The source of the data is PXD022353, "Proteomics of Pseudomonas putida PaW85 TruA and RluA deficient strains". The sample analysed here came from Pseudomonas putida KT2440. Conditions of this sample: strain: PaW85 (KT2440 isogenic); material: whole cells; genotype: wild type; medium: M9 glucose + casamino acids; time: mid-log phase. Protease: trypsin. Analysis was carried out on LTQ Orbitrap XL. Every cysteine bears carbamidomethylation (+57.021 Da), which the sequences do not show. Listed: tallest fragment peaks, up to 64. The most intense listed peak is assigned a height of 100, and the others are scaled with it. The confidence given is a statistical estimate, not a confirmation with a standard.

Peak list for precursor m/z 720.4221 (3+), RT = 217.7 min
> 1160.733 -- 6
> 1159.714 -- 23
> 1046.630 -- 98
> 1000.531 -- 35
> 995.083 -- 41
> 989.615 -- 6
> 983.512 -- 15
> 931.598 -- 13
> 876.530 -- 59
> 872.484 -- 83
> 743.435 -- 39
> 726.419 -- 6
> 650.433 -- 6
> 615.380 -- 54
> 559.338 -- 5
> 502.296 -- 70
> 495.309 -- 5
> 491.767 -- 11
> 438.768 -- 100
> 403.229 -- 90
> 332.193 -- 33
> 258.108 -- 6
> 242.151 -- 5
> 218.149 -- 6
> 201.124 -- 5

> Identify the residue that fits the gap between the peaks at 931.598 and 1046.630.
A residue mass of 115.027, that of aspartate (D), matches the observed gap of 115.032.

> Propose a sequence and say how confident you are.
GLPLRLPLADLQEQLVANAK, probability 99%

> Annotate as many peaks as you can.
201.124 is y2-NH3 | 218.149 is y2 | 242.151 is int(LQ) | 258.108 is int(QE) | 332.193 is y3 | 403.229 is y4 | 491.767 is y9-H2O++ | 502.296 is y5 | 615.380 is y6 | 650.433 is b6 | 743.435 is y7 | 872.484 is y8 | 931.598 is b9 | 983.512 is y9-NH3 | 995.083 is y18++ | 1000.531 is y9 | 1046.630 is b10 | 1159.714 is b11

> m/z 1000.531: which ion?
At m/z 1000.531: y9, corresponding to the last 9 residues (QEQLVANAK), charge 1+.

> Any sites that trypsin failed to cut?
Total missed: 1 (after R5).